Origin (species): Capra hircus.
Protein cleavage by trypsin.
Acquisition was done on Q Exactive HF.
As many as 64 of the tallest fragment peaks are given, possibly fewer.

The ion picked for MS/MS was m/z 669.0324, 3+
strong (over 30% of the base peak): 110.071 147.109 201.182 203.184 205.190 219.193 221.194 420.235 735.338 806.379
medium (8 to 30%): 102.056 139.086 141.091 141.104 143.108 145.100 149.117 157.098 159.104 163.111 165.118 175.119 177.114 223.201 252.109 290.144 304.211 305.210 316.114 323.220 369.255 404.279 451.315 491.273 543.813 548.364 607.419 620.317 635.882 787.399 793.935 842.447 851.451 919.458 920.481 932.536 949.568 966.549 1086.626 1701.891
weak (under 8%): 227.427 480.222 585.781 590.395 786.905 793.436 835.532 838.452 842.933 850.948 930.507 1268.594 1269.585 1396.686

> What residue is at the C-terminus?
Residue: lysine (K).

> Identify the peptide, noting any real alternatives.
(itraq8)-DAEDALHNLDRK(itraq8) (prob. 0.99)

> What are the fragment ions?
Imm-H (110.071); b1 (420.235); b4 (735.338); b5 (806.379); y1 (451.315); tag ion (305.210); y2++ (304.211); b6 (919.458); y5 (949.568); y2 (607.419); y6++ (543.813); y6 (1086.626); y8++ (635.882); y11++ isotope (793.935); b2 (491.273); b3 (620.317); y5-NH3 (932.536); AED internal (316.114); Imm-E (102.056); y4 (835.532); y2-NH3 (590.395); y11++ (793.436); b8++ (585.781)

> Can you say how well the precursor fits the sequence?
The theoretical m/z is 669.0356, which gives an error of -4.8 ppm.

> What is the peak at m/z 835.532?
Assignment for m/z 835.532: y4, i.e. the last 4 residues (LDRK), charge 1+.

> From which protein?
RRM domain-containing protein (A0A8C2SIB4), residues 40 to 51 (shared; other genes: 1).

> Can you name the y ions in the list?
y1, y2, y4, y5, y6, y8 and y11.